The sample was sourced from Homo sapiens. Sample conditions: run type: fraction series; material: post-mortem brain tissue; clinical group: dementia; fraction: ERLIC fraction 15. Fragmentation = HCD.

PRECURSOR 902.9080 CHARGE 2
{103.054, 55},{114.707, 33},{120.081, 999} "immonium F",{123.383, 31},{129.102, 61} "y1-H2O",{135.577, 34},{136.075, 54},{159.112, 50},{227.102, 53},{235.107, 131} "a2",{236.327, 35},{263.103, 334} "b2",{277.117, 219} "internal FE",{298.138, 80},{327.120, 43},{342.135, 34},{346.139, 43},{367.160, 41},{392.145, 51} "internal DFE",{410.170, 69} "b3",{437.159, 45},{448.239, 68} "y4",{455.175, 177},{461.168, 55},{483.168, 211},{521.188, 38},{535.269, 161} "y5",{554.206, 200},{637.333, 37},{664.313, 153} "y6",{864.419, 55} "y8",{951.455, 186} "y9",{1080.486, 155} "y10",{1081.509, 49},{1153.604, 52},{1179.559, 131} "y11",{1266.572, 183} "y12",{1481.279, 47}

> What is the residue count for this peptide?
The peptide is 16 residues long.

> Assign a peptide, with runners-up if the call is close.
FDFESVESTVESSVDK [99%]

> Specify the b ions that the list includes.
b2 and b3.

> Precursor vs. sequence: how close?
With a calculated m/z of 902.9098, the error comes to -2.0 ppm.